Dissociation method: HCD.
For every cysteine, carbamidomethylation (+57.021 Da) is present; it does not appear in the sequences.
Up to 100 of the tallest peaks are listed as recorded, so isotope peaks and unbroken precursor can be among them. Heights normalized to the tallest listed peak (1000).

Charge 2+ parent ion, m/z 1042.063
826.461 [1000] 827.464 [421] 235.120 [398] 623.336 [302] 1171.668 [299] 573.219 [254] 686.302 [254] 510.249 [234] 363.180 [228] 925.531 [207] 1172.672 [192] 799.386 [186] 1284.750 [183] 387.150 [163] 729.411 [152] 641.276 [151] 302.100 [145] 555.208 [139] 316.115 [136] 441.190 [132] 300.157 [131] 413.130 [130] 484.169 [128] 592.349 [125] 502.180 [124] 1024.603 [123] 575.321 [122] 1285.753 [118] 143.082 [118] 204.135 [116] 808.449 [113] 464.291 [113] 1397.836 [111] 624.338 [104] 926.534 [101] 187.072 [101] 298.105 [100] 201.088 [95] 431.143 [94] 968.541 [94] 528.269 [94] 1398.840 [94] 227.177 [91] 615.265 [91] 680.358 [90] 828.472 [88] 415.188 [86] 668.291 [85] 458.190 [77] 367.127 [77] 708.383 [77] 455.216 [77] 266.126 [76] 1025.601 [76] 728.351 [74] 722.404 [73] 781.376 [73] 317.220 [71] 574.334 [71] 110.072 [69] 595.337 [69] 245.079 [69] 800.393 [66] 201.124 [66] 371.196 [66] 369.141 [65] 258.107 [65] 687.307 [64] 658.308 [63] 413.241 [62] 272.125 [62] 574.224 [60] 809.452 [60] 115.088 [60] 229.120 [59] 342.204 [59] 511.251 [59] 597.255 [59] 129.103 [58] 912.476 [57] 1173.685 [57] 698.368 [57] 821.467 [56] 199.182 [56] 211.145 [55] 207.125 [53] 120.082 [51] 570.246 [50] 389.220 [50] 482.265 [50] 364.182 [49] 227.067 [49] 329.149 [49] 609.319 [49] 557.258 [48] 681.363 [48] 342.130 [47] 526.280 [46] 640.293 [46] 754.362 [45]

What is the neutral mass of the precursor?
2082.111 Da, the result of (m/z minus 1.00728) times 2.

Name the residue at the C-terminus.
K, that is, lysine.

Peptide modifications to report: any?
No.

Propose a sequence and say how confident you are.
  AAEDADILIFVVPHQFIGK - 90%

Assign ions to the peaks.
imm. H (110.072) | a2 (115.088) | imm. F (120.082) | y1-18 (129.103) | b2 (143.082) | DA internal (187.072) | IL-28 internal (199.182) | AE internal (201.088) | DI-28 internal (201.124) | y2 (204.135) | PH-28 internal (207.125) | ED-18 internal (227.067) | IL internal (227.177) | DI internal (229.120) | PH internal (235.120) | ED internal (245.079) | HQ internal (266.126) | b3 (272.125) | AED-18 internal (298.105) | ADI internal (300.157) | DAD internal (302.100) | AED internal (316.115) | y3 (317.220) | DIL internal (342.204) | PHQ internal (363.180) | PHQ internal 13C (364.182) | b4-18 (369.141) | b4 (387.150) | QFI internal (389.220) | ADIL internal (413.241) | DADI internal (415.188) | EDAD internal (431.143) | b5 (458.190) | y4 (464.291) | PHQF internal (510.249) | PHQF internal 13C (511.251) | HQFI internal (526.280) | b6-18 (555.208) | b6 (573.219) | b6 13C (574.224) | y5-17 (575.321) | y5 (592.349) | PHQFI internal (623.336) | PHQFI internal 13C (624.338) | a7 (658.308) | b7-18 (668.291) | PHQFIG internal (680.358) | PHQFIG internal 13C (681.363) | b7 (686.302) | b7 13C (687.307) | y6 (729.411) | b8-18 (781.376) | b8 (799.386) | b8 13C (800.393) | y7 (826.461) | y7 13C (827.464) | y7 13C2 (828.472) | b9 (912.476) | y8 (925.531) | y8 13C (926.534) | y9 (1024.603) | y9 13C (1025.601) | y10 (1171.668) | y10 13C (1172.672) | y10 13C2 (1173.685) | y11 (1284.750) | y11 13C (1285.753) | y12 (1397.836) | y12 13C (1398.840)

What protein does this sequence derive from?
Glycerol-3-phosphate dehydrogenase [NAD(+)], cytoplasmic (GPD1, P21695), residues 82 to 100.

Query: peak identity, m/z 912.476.
Peak m/z 912.476 -> b9: the first 9 residues (AAEDADILI), charge 1+.